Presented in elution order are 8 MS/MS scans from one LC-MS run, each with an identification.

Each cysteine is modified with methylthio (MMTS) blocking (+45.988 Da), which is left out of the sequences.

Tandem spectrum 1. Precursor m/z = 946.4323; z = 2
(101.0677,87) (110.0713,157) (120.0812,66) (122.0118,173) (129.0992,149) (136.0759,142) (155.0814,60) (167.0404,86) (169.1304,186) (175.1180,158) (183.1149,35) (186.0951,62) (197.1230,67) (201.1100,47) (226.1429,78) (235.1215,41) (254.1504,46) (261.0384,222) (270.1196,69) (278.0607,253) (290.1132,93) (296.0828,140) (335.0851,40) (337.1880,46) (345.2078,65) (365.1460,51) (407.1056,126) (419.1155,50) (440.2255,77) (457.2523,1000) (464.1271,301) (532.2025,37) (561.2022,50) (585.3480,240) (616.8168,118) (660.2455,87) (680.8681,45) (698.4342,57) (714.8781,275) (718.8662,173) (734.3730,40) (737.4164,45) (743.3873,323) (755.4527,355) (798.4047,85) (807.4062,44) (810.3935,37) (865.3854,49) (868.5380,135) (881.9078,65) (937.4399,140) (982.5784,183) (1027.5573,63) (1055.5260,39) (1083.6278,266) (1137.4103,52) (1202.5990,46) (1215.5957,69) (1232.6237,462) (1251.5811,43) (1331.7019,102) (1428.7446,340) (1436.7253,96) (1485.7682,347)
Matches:
1. (ac)-SCQGPVCTNLGLKPGQR (confident)
Bond coverage: 13 of 16 | Source protein: Beta-galactoside-binding lectin (CG-1B, P07583) | Measured neutral mass: 1890.850 Da | Order not fixed by the main ion series: C2-Q3, P14-Q16
Marked peaks:
(101.0677,87)[n/a] (110.0713,157)[n/a] (120.0812,66)[n/a] (122.0118,173)[n/a] (129.0992,149)[n/a] (136.0759,142)[n/a] (155.0814,60)[int. GP] (167.0404,86)[n/a] (169.1304,186)[n/a] (175.1180,158)[y1] (183.1149,35)[n/a] (186.0951,62)[n/a] (197.1230,67)[n/a] (201.1100,47)[n/a] (226.1429,78)[n/a] (235.1215,41)[n/a] (254.1504,46)[int. GPV] (261.0384,222)[b2-H2O] (270.1196,69)[n/a] (278.0607,253)[int. CQ] (290.1132,93)[n/a] (296.0828,140)[n/a] (335.0851,40)[int. CQG] (337.1880,46)[n/a] (345.2078,65)[n/a] (365.1460,51)[n/a] (407.1056,126)[b3] (419.1155,50)[n/a] (440.2255,77)[y4-NH3] (457.2523,1000)[y4] (464.1271,301)[b4] (532.2025,37)[n/a] (561.2022,50)[n/a] (585.3480,240)[y5] (616.8168,118)[y11++] (660.2455,87)[b6] (680.8681,45)[n/a] (698.4342,57)[y6] (714.8781,275)[y13++] (718.8662,173)[n/a] (734.3730,40)[n/a] (737.4164,45)[n/a] (743.3873,323)[y14++] (755.4527,355)[y7] (798.4047,85)[y15-H2O++] (807.4062,44)[n/a] (810.3935,37)[n/a] (865.3854,49)[n/a] (868.5380,135)[y8] (881.9078,65)[y16++] (937.4399,140)[precursor-H2O++] (982.5784,183)[y9] (1027.5573,63)[n/a] (1055.5260,39)[n/a] (1083.6278,266)[y10] (1137.4103,52)[b10] (1202.5990,46)[n/a] (1215.5957,69)[y11-NH3] (1232.6237,462)[y11] (1251.5811,43)[n/a] (1331.7019,102)[y12] (1428.7446,340)[y13] (1436.7253,96)[n/a] (1485.7682,347)[y14]

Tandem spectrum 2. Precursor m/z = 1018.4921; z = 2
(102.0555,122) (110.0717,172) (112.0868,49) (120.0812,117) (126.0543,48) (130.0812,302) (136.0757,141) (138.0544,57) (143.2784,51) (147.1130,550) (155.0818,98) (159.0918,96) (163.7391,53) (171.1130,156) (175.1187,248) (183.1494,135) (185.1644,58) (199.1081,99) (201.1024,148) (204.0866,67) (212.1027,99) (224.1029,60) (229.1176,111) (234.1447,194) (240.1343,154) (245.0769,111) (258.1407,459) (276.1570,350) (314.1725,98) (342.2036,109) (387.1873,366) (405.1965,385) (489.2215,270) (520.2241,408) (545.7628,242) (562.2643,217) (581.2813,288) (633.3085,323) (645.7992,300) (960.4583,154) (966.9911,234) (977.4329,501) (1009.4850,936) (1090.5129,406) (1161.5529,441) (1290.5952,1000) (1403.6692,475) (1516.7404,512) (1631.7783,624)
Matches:
1. RFEETGQELAELLDEEK (confident)
Bond coverage: 10 of 16 | Source protein: ADP-ribosylation factor-like protein 3 (ARL3, A0A8V0Z197) | Measured neutral mass: 2034.970 Da | Order not fixed by the main ion series: R1-E4, T5-E8
Marked peaks:
(102.0555,122)[imm. E] (110.0717,172)[n/a] (112.0868,49)[imm. R-NH3] (120.0812,117)[imm. F] (126.0543,48)[n/a] (130.0812,302)[n/a] (136.0757,141)[n/a] (138.0544,57)[n/a] (143.2784,51)[n/a] (147.1130,550)[y1] (155.0818,98)[n/a] (159.0918,96)[n/a] (163.7391,53)[n/a] (171.1130,156)[n/a] (175.1187,248)[n/a] (183.1494,135)[n/a] (185.1644,58)[n/a] (199.1081,99)[n/a] (201.1024,148)[n/a] (204.0866,67)[n/a] (212.1027,99)[n/a] (224.1029,60)[n/a] (229.1176,111)[int. LD] (234.1447,194)[n/a] (240.1343,154)[n/a] (245.0769,111)[int. DE] (258.1407,459)[y2-H2O] (276.1570,350)[y2] (314.1725,98)[int. ELA] (342.2036,109)[int. LLD] (387.1873,366)[y3-H2O] (405.1965,385)[y3] (489.2215,270)[b8++] (520.2241,408)[y4] (545.7628,242)[b9++] (562.2643,217)[b4] (581.2813,288)[b10++] (633.3085,323)[y5] (645.7992,300)[b11++] (960.4583,154)[n/a] (966.9911,234)[n/a] (977.4329,501)[b8] (1009.4850,936)[precursor-H2O++] (1090.5129,406)[b9] (1161.5529,441)[b10] (1290.5952,1000)[b11] (1403.6692,475)[b12] (1516.7404,512)[b13] (1631.7783,624)[b14]

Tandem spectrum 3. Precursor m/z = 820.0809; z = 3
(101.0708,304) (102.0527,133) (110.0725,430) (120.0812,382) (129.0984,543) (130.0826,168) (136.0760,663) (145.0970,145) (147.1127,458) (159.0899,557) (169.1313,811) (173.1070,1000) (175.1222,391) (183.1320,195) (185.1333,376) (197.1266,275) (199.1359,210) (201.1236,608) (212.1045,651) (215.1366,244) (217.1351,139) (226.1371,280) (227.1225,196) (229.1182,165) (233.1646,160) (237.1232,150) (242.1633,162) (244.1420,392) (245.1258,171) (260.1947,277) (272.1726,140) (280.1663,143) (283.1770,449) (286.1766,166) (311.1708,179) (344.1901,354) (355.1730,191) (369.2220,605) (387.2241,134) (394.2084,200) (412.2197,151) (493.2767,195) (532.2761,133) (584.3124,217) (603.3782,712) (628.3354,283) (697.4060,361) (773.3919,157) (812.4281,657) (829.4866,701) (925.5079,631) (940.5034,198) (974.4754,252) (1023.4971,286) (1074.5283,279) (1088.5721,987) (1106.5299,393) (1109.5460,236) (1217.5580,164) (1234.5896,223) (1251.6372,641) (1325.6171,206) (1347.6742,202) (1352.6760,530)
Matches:
1. GGPVTVVEDKELQCQPEPFVIK (confident)
Bond coverage: 11 of 21 | Source protein: Methanethiol oxidase (SELENBP1, A0A8V1ABZ5) | Measured neutral mass: 2457.221 Da | Order not fixed by the main ion series: G1-P3, V7-E11, C14-Q15, P16-E17, P18-V20
Marked peaks:
(101.0708,304)[imm. Q] (102.0527,133)[n/a] (110.0725,430)[n/a] (120.0812,382)[imm. F] (129.0984,543)[n/a] (130.0826,168)[n/a] (136.0760,663)[n/a] (145.0970,145)[n/a] (147.1127,458)[y1] (159.0899,557)[n/a] (169.1313,811)[n/a] (173.1070,1000)[n/a] (175.1222,391)[n/a] (183.1320,195)[n/a] (185.1333,376)[n/a] (197.1266,275)[n/a] (199.1359,210)[n/a] (201.1236,608)[n/a] (212.1045,651)[b3] (215.1366,244)[n/a] (217.1351,139)[n/a] (226.1371,280)[n/a] (227.1225,196)[n/a] (229.1182,165)[n/a] (233.1646,160)[n/a] (237.1232,150)[n/a] (242.1633,162)[n/a] (244.1420,392)[n/a] (245.1258,171)[n/a] (260.1947,277)[y2] (272.1726,140)[n/a] (280.1663,143)[n/a] (283.1770,449)[a4] (286.1766,166)[n/a] (311.1708,179)[b4] (344.1901,354)[n/a] (355.1730,191)[n/a] (369.2220,605)[n/a] (387.2241,134)[n/a] (394.2084,200)[b5-H2O] (412.2197,151)[b5] (493.2767,195)[b6-H2O] (532.2761,133)[n/a] (584.3124,217)[n/a] (603.3782,712)[y5] (628.3354,283)[n/a] (697.4060,361)[n/a] (773.3919,157)[n/a] (812.4281,657)[n/a] (829.4866,701)[y7] (925.5079,631)[n/a] (940.5034,198)[y8-NH3] (974.4754,252)[y16++] (1023.4971,286)[n/a] (1074.5283,279)[y18++] (1088.5721,987)[n/a] (1106.5299,393)[y9] (1109.5460,236)[n/a] (1217.5580,164)[y10-NH3] (1234.5896,223)[y10] (1251.6372,641)[n/a] (1325.6171,206)[n/a] (1347.6742,202)[y11] (1352.6760,530)[n/a]

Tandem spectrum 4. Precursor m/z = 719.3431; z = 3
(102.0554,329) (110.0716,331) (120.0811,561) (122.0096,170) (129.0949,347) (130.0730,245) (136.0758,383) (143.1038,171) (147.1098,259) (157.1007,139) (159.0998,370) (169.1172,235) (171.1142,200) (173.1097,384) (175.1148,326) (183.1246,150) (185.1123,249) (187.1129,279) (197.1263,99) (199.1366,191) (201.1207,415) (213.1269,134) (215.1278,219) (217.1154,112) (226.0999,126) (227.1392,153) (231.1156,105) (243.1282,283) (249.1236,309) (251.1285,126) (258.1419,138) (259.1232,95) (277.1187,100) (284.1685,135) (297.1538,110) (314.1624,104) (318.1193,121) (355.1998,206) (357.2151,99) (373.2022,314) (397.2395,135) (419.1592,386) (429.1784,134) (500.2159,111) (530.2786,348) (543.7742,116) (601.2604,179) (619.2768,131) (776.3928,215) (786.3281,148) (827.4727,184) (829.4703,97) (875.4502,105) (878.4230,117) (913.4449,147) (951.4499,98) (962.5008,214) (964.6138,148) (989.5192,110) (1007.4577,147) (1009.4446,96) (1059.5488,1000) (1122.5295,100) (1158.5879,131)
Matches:
1. EFCTDSGLVVPSVSYELHK (probable)
Bond coverage: 6 of 18 | Source protein: Enhancer of mRNA-decapping protein 3 (EDC3, Q5ZLS2) | Measured neutral mass: 2155.007 Da | Order not fixed by the main ion series: E1-F2, C3-V10, S14-L17, H18-K19
Marked peaks:
(102.0554,329)[a1] (110.0716,331)[imm. H] (120.0811,561)[imm. F] (122.0096,170)[n/a] (129.0949,347)[n/a] (130.0730,245)[n/a] (136.0758,383)[imm. Y] (143.1038,171)[n/a] (147.1098,259)[n/a] (157.1007,139)[n/a] (159.0998,370)[n/a] (169.1172,235)[n/a] (171.1142,200)[n/a] (173.1097,384)[n/a] (175.1148,326)[n/a] (183.1246,150)[n/a] (185.1123,249)[n/a] (187.1129,279)[n/a] (197.1263,99)[n/a] (199.1366,191)[n/a] (201.1207,415)[n/a] (213.1269,134)[n/a] (215.1278,219)[n/a] (217.1154,112)[n/a] (226.0999,126)[n/a] (227.1392,153)[n/a] (231.1156,105)[n/a] (243.1282,283)[n/a] (249.1236,309)[a2] (251.1285,126)[n/a] (258.1419,138)[n/a] (259.1232,95)[n/a] (277.1187,100)[b2] (284.1685,135)[y2] (297.1538,110)[n/a] (314.1624,104)[n/a] (318.1193,121)[n/a] (355.1998,206)[n/a] (357.2151,99)[int. SGLV] (373.2022,314)[n/a] (397.2395,135)[n/a] (419.1592,386)[n/a] (429.1784,134)[n/a] (500.2159,111)[n/a] (530.2786,348)[y9++] (543.7742,116)[n/a] (601.2604,179)[n/a] (619.2768,131)[n/a] (776.3928,215)[y6] (786.3281,148)[n/a] (827.4727,184)[n/a] (829.4703,97)[n/a] (875.4502,105)[y7] (878.4230,117)[n/a] (913.4449,147)[n/a] (951.4499,98)[n/a] (962.5008,214)[y8] (964.6138,148)[n/a] (989.5192,110)[n/a] (1007.4577,147)[n/a] (1009.4446,96)[n/a] (1059.5488,1000)[y9] (1122.5295,100)[n/a] (1158.5879,131)[n/a]

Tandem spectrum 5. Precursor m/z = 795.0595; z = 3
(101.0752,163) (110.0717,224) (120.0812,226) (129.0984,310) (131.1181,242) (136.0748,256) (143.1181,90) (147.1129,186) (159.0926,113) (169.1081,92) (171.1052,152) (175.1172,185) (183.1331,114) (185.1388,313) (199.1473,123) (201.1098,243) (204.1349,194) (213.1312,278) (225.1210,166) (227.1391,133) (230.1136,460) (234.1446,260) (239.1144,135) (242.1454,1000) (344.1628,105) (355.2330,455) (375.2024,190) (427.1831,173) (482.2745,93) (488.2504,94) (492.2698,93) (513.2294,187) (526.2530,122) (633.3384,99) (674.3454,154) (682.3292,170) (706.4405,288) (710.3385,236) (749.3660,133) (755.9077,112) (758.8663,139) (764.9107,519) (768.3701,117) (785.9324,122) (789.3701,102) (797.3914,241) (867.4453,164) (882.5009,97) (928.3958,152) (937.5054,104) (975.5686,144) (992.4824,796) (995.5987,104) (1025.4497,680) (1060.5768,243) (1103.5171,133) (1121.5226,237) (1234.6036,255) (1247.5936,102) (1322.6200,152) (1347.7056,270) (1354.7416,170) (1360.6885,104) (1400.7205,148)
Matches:
1. VIEPAEEVPPPTVPMDYSWAR (probable)
Bond coverage: 8 of 20 | Measured neutral mass: 2382.157 Da | Order not fixed by the main ion series: V1-E7, P11-V13, M15-D16, Y17-A20
Marked peaks:
(101.0752,163)[n/a] (110.0717,224)[n/a] (120.0812,226)[n/a] (129.0984,310)[n/a] (131.1181,242)[n/a] (136.0748,256)[imm. Y] (143.1181,90)[n/a] (147.1129,186)[n/a] (159.0926,113)[imm. W] (169.1081,92)[n/a] (171.1052,152)[n/a] (175.1172,185)[y1] (183.1331,114)[n/a] (185.1388,313)[n/a] (199.1473,123)[n/a] (201.1098,243)[n/a] (204.1349,194)[n/a] (213.1312,278)[n/a] (225.1210,166)[n/a] (227.1391,133)[n/a] (230.1136,460)[n/a] (234.1446,260)[n/a] (239.1144,135)[n/a] (242.1454,1000)[n/a] (344.1628,105)[n/a] (355.2330,455)[n/a] (375.2024,190)[n/a] (427.1831,173)[n/a] (482.2745,93)[n/a] (488.2504,94)[n/a] (492.2698,93)[n/a] (513.2294,187)[y8++] (526.2530,122)[n/a] (633.3384,99)[n/a] (674.3454,154)[n/a] (682.3292,170)[y5] (706.4405,288)[n/a] (710.3385,236)[y12++] (749.3660,133)[n/a] (755.9077,112)[n/a] (758.8663,139)[y13++] (764.9107,519)[n/a] (768.3701,117)[b7] (785.9324,122)[n/a] (789.3701,102)[n/a] (797.3914,241)[n/a] (867.4453,164)[b8] (882.5009,97)[n/a] (928.3958,152)[y7] (937.5054,104)[n/a] (975.5686,144)[n/a] (992.4824,796)[n/a] (995.5987,104)[n/a] (1025.4497,680)[y8] (1060.5768,243)[n/a] (1103.5171,133)[n/a] (1121.5226,237)[n/a] (1234.6036,255)[n/a] (1247.5936,102)[n/a] (1322.6200,152)[y11] (1347.7056,270)[n/a] (1354.7416,170)[n/a] (1360.6885,104)[n/a] (1400.7205,148)[n/a]

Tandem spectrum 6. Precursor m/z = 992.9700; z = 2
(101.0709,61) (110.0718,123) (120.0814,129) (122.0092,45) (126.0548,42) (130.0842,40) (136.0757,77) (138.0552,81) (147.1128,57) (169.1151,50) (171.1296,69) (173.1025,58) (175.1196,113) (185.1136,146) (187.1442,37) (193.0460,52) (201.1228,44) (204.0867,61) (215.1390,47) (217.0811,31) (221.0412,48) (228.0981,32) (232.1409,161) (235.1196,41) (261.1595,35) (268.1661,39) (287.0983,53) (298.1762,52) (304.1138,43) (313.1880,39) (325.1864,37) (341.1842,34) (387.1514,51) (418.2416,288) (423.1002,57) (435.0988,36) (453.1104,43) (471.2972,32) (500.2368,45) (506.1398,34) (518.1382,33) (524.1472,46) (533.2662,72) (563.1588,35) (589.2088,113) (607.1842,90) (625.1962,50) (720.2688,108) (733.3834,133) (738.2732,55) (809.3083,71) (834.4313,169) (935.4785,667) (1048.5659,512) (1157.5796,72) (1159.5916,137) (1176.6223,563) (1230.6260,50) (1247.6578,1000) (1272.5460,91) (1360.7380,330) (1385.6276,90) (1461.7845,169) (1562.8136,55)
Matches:
1. ACSDTTLAQITTSLDSVGR (confident)
Bond coverage: 14 of 18 | Source protein: G protein subunit beta 4 (GNB4, E1BW98) | Measured neutral mass: 1983.925 Da | Order not fixed by the main ion series: A1-C2, S3-D4, S13-L14, S16-V17
Marked peaks:
(101.0709,61)[imm. Q] (110.0718,123)[n/a] (120.0814,129)[n/a] (122.0092,45)[n/a] (126.0548,42)[n/a] (130.0842,40)[n/a] (136.0757,77)[n/a] (138.0552,81)[n/a] (147.1128,57)[n/a] (169.1151,50)[n/a] (171.1296,69)[n/a] (173.1025,58)[n/a] (175.1196,113)[y1] (185.1136,146)[n/a] (187.1442,37)[int. TL-CO] (193.0460,52)[a2] (201.1228,44)[int. SL] (204.0867,61)[n/a] (215.1390,47)[int. TL] (217.0811,31)[int. DT] (221.0412,48)[b2] (228.0981,32)[n/a] (232.1409,161)[y2] (235.1196,41)[n/a] (261.1595,35)[n/a] (268.1661,39)[n/a] (287.0983,53)[n/a] (298.1762,52)[n/a] (304.1138,43)[int. SDT] (313.1880,39)[int. LAQ] (325.1864,37)[n/a] (341.1842,34)[n/a] (387.1514,51)[n/a] (418.2416,288)[y4] (423.1002,57)[b4] (435.0988,36)[n/a] (453.1104,43)[int. CSDT] (471.2972,32)[n/a] (500.2368,45)[n/a] (506.1398,34)[b5-H2O] (518.1382,33)[n/a] (524.1472,46)[b5] (533.2662,72)[y5] (563.1588,35)[n/a] (589.2088,113)[n/a] (607.1842,90)[b6-H2O] (625.1962,50)[b6] (720.2688,108)[b7-H2O] (733.3834,133)[y7] (738.2732,55)[b7] (809.3083,71)[b8] (834.4313,169)[y8] (935.4785,667)[y9] (1048.5659,512)[y10] (1157.5796,72)[n/a] (1159.5916,137)[y11-NH3] (1176.6223,563)[y11] (1230.6260,50)[y12-NH3] (1247.6578,1000)[y12] (1272.5460,91)[n/a] (1360.7380,330)[y13] (1385.6276,90)[n/a] (1461.7845,169)[y14] (1562.8136,55)[n/a]

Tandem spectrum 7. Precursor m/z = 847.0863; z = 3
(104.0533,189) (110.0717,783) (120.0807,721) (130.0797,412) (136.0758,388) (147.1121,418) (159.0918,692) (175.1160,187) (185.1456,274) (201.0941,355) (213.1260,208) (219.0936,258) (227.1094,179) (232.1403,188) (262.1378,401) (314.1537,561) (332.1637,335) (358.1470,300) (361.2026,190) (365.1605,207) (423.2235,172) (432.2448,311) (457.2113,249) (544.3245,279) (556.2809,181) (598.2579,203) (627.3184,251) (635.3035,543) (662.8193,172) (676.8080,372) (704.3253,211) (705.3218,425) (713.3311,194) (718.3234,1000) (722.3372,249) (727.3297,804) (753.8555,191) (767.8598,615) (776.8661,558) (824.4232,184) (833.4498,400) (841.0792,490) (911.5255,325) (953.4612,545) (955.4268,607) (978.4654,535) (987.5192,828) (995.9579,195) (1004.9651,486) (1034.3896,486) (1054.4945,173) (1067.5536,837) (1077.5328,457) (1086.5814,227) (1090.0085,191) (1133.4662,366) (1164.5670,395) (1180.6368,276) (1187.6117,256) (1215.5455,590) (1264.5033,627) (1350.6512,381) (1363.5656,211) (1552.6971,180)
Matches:
1. RDNPDLLELCHTVPMEVVAVDK (confident)
Bond coverage: 14 of 21 | Measured neutral mass: 2538.237 Da | Order not fixed by the main ion series: R1-N3, P4-D5, L9-C10, P14-E16
Marked peaks:
(104.0533,189)[imm. M] (110.0717,783)[imm. H] (120.0807,721)[n/a] (130.0797,412)[n/a] (136.0758,388)[n/a] (147.1121,418)[y1] (159.0918,692)[n/a] (175.1160,187)[n/a] (185.1456,274)[n/a] (201.0941,355)[n/a] (213.1260,208)[n/a] (219.0936,258)[n/a] (227.1094,179)[n/a] (232.1403,188)[n/a] (262.1378,401)[y2] (314.1537,561)[n/a] (332.1637,335)[n/a] (358.1470,300)[n/a] (361.2026,190)[y3] (365.1605,207)[n/a] (423.2235,172)[n/a] (432.2448,311)[y4] (457.2113,249)[int. VPME] (544.3245,279)[n/a] (556.2809,181)[int. PMEVV] (598.2579,203)[b5] (627.3184,251)[int. PMEVVA] (635.3035,543)[n/a] (662.8193,172)[n/a] (676.8080,372)[b11++] (704.3253,211)[n/a] (705.3218,425)[n/a] (713.3311,194)[n/a] (718.3234,1000)[b12-H2O++] (722.3372,249)[n/a] (727.3297,804)[b12++] (753.8555,191)[n/a] (767.8598,615)[b13-H2O++] (776.8661,558)[b13++] (824.4232,184)[b7] (833.4498,400)[n/a] (841.0792,490)[precursor-H2O+++] (911.5255,325)[n/a] (953.4612,545)[b8] (955.4268,607)[b16++] (978.4654,535)[n/a] (987.5192,828)[y9] (995.9579,195)[b17-H2O++] (1004.9651,486)[b17++] (1034.3896,486)[n/a] (1054.4945,173)[b18++] (1067.5536,837)[n/a] (1077.5328,457)[y19++] (1086.5814,227)[y10] (1090.0085,191)[b19++] (1133.4662,366)[n/a] (1164.5670,395)[n/a] (1180.6368,276)[n/a] (1187.6117,256)[y11] (1215.5455,590)[b10] (1264.5033,627)[n/a] (1350.6512,381)[n/a] (1363.5656,211)[n/a] (1552.6971,180)[b13]
Probable co-eluting peptide: MSLVMVCYSPDFEK [z=2] - 332.1637 is b3; 423.2235 is y3; 635.3035 is y5; 722.3372 is y6; 1034.3896 is y8; 1133.4662 is y9; 1264.5033 is y10; 1363.5656 is y11

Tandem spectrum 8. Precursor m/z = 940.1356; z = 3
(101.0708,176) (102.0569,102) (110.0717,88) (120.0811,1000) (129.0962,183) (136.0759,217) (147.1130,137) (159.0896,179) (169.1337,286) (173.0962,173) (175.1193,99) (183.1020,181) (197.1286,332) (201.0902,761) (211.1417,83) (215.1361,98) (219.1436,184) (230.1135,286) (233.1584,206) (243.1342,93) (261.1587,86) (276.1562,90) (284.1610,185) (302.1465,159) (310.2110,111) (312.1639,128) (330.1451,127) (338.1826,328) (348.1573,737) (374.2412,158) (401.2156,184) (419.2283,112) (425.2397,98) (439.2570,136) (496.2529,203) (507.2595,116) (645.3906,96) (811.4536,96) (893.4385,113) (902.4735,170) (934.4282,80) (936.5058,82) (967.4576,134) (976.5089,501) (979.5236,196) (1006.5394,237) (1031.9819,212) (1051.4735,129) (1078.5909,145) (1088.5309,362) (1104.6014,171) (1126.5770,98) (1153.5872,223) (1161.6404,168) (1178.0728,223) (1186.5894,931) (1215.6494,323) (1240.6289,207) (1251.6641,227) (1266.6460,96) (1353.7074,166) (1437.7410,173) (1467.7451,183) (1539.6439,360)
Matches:
1. EAFVPVIEMDNNMIHAAYQSAINLK (confident)
Bond coverage: 12 of 24 | Source protein: RING-type E3 ubiquitin transferase (TRIM25, A0A8V1AMT6) | Measured neutral mass: 2817.385 Da | Order not fixed by the main ion series: E1-A2, P5-V6, M9-I14, Y18-Q19, S20-I22, N23-L24
Marked peaks:
(101.0708,176)[imm. Q] (102.0569,102)[a1] (110.0717,88)[imm. H] (120.0811,1000)[imm. F] (129.0962,183)[n/a] (136.0759,217)[imm. Y] (147.1130,137)[y1] (159.0896,179)[n/a] (169.1337,286)[int. VP-CO] (173.0962,173)[n/a] (175.1193,99)[n/a] (183.1020,181)[n/a] (197.1286,332)[int. VP] (201.0902,761)[b2] (211.1417,83)[n/a] (215.1361,98)[n/a] (219.1436,184)[n/a] (230.1135,286)[n/a] (233.1584,206)[n/a] (243.1342,93)[int. IE] (261.1587,86)[n/a] (276.1562,90)[n/a] (284.1610,185)[n/a] (302.1465,159)[n/a] (310.2110,111)[int. PVI] (312.1639,128)[n/a] (330.1451,127)[b3-H2O] (338.1826,328)[n/a] (348.1573,737)[b3] (374.2412,158)[y3] (401.2156,184)[n/a] (419.2283,112)[n/a] (425.2397,98)[n/a] (439.2570,136)[int. PVIE] (496.2529,203)[n/a] (507.2595,116)[n/a] (645.3906,96)[y6] (811.4536,96)[n/a] (893.4385,113)[y16-NH3++] (902.4735,170)[n/a] (934.4282,80)[n/a] (936.5058,82)[y8] (967.4576,134)[y17++] (976.5089,501)[n/a] (979.5236,196)[n/a] (1006.5394,237)[n/a] (1031.9819,212)[y18++] (1051.4735,129)[n/a] (1078.5909,145)[y10] (1088.5309,362)[y19++] (1104.6014,171)[n/a] (1126.5770,98)[n/a] (1153.5872,223)[n/a] (1161.6404,168)[n/a] (1178.0728,223)[y21-NH3++] (1186.5894,931)[y21++] (1215.6494,323)[y11] (1240.6289,207)[n/a] (1251.6641,227)[n/a] (1266.6460,96)[n/a] (1353.7074,166)[n/a] (1437.7410,173)[n/a] (1467.7451,183)[n/a] (1539.6439,360)[n/a]

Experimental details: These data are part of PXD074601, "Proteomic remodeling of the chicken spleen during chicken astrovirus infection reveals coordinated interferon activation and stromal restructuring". The biological source of the sample is Gallus gallus. The sample: strain: specific-pathogen-free White Leghorn; material: spleen; time: 4 days post-infection. The sample was digested using trypsin. The instrument used was Q Exactive.